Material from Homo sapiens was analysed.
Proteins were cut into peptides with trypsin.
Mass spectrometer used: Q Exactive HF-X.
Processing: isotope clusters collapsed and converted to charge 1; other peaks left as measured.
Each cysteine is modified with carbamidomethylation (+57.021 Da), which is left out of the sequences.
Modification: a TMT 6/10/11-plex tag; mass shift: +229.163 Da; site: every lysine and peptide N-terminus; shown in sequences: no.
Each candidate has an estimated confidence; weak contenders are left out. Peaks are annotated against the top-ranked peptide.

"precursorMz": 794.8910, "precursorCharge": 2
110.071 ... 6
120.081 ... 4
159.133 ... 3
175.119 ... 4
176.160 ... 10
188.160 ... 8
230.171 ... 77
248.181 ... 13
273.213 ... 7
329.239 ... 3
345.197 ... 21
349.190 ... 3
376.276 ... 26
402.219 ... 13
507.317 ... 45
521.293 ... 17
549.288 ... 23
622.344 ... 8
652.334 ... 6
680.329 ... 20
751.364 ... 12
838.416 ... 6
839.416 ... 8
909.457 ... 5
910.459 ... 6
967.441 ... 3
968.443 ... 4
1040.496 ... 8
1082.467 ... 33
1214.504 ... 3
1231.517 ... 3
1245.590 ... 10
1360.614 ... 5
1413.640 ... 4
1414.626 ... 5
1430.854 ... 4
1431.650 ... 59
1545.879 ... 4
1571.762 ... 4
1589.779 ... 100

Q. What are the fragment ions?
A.
- y1+ +K, 376.276
- y2+ +M, 507.317
- y3+ +D, 622.344
- y5+ +SE, 838.416
- y6+ +A, 909.457
- y7+ +M, 1040.496
- b1+ +D, 345.197
- b2+ +G, 402.219
- b3+ +F, 549.288
- b4+ +M, 680.329
- b5+ +A, 751.364
- b7+ +SE, 967.441
- b8+ +D, 1082.467
- a3+, 521.293
- a4+, 652.334
- immonium F, 120.081
- whole tag, 230.171

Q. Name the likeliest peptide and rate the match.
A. DGFMASEDMK (99%)

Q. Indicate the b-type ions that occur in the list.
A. b1, b2, b3, b4, b5, b7 and b8.

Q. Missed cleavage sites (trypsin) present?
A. None were missed.